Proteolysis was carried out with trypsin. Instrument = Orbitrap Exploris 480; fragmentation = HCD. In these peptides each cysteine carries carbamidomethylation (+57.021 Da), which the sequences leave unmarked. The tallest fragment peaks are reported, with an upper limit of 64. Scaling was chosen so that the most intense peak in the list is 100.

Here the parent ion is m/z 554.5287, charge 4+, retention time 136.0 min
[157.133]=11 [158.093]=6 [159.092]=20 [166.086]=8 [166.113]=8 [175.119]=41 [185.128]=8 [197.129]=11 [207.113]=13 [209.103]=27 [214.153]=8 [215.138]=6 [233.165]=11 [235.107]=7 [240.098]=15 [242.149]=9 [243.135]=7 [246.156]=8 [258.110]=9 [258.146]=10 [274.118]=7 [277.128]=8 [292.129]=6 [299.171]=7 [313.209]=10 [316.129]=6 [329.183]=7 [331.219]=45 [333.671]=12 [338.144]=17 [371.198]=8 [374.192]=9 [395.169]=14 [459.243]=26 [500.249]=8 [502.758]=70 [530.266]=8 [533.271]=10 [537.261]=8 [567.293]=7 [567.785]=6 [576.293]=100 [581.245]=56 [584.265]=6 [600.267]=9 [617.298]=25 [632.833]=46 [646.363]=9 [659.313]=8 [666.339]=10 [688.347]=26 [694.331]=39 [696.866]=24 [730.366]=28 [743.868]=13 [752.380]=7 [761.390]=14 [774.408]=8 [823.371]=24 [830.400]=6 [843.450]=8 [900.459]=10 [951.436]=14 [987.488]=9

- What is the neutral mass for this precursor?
  Using (m/z − 1.00728) × 4, the mass is 2214.086 Da.

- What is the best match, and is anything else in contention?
  AHEGWIEQLFSGLAETDRR
How sure: 99%

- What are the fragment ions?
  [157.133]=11 [internal LA-CO] [158.093]=6 [y1-NH3] [159.092]=20 [imm(W)] [166.086]=8 [?] [166.113]=8 [y2 2+] [175.119]=41 [y1] [185.128]=8 [internal LA] [197.129]=11 [?] [207.113]=13 [internal FS-CO] [209.103]=27 [b2] [214.153]=8 [internal QL-CO] [215.138]=6 [internal IE-CO] [233.165]=11 [?] [235.107]=7 [internal FS] [240.098]=15 [internal EQ-H2O] [242.149]=9 [internal QL] [243.135]=7 [internal IE] [246.156]=8 [?] [258.110]=9 [internal EQ] [258.146]=10 [internal SGL] [274.118]=7 [internal FSG-H2O] [277.128]=8 [?] [292.129]=6 [internal FSG] [299.171]=7 [?] [313.209]=10 [y2-H2O] [316.129]=6 [?] [329.183]=7 [internal SGLA] [331.219]=45 [y2] [333.671]=12 [?] [338.144]=17 [b3] [371.198]=8 [?] [374.192]=9 [y6 2+] [395.169]=14 [b4] [459.243]=26 [y8 2+] [500.249]=8 [?] [502.758]=70 [y9 2+] [530.266]=8 [y4-NH3] [533.271]=10 [?] [537.261]=8 [?] [567.293]=7 [y10-H2O 2+] [567.785]=6 [y10-NH3 2+] [576.293]=100 [y10 2+] [581.245]=56 [b5] [584.265]=6 [?] [600.267]=9 [?] [617.298]=25 [?] [632.833]=46 [y11 2+] [646.363]=9 [?] [659.313]=8 [y5-NH3] [666.339]=10 [a6] [688.347]=26 [y12-NH3 2+] [694.331]=39 [b6] [696.866]=24 [y12 2+] [730.366]=28 [?] [743.868]=13 [?] [752.380]=7 [y13-H2O 2+] [761.390]=14 [y13 2+] [774.408]=8 [?] [823.371]=24 [b7] [830.400]=6 [?] [843.450]=8 [?] [900.459]=10 [y8-NH3] [951.436]=14 [b8] [987.488]=9 [y9-NH3]